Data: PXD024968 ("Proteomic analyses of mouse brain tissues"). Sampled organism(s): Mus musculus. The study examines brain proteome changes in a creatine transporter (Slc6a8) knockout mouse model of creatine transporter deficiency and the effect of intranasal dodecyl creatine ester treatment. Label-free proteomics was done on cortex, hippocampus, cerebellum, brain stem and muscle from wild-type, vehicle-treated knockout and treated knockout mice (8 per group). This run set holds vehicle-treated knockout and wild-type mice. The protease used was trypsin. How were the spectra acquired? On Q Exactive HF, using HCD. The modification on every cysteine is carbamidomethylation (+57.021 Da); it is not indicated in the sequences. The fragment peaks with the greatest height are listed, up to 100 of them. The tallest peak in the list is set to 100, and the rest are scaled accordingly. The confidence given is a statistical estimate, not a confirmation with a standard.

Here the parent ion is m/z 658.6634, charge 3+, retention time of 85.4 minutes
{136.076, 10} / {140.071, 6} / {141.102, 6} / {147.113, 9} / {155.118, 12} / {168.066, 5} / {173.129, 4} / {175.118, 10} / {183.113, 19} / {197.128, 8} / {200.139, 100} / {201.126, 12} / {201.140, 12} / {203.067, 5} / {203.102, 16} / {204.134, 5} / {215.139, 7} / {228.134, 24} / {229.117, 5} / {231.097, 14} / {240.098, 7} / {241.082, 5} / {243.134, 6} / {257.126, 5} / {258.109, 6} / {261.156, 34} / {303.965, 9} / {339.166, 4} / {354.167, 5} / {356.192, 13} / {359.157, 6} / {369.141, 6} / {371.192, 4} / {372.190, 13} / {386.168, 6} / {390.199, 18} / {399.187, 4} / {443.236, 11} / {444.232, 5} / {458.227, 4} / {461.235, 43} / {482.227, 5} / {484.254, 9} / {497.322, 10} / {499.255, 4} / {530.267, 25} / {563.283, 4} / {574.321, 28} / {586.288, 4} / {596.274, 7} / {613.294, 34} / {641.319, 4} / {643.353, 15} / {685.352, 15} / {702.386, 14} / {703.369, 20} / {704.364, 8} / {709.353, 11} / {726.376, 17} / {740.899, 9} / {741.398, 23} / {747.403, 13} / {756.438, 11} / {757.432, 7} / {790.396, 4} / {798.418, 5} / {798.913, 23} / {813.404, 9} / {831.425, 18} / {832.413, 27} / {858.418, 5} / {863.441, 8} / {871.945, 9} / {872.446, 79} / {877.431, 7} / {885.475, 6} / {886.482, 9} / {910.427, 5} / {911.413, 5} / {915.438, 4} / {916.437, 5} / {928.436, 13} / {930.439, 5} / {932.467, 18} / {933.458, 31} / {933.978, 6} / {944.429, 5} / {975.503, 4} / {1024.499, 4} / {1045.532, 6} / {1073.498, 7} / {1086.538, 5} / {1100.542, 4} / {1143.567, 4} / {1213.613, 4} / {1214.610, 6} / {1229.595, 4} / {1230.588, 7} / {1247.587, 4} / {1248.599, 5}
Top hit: NLQQEISDLTEQIAEGGK as its M+1 isotope
Confidence: low
Not ruled out: NLQQEISDLTEQ(deam)IAEGGK (very low)
What each peak is for the leading candidate:
  147.113 y1
  197.128 internal-LT-18
  200.139 a2
  203.067 internal-SD
  203.102 internal-TE-28
  204.134 y2
  215.139 internal-LT
  228.134 b2
  229.117 internal-DL
  231.097 internal-TE
  240.098 internal-QE-18
  243.134 internal-EI
  257.126 internal-QQ
  258.109 internal-QE
  261.156 y3
  339.166 b3-17
  356.192 b3
  359.157 internal-TEQ
  371.192 internal-QEI
  372.190 y4-18
  386.168 internal-QQE
  390.199 y4
  458.227 y9-17^2
  461.235 y5
  484.254 b4
  574.321 y6
  596.274 b5-17
  613.294 b5
  685.352 y7-17
  702.386 y7
  709.353 b6-17
  726.376 b6
  813.404 b7
  831.425 y8
  910.427 b8-18
  911.413 b8-17
  915.438 y9-17
  916.437 y9-17 M+1
  928.436 b8
  932.467 y9
  1024.499 b9-17
  1143.567 y11-17
  1229.595 y12-18
  1230.588 y12-17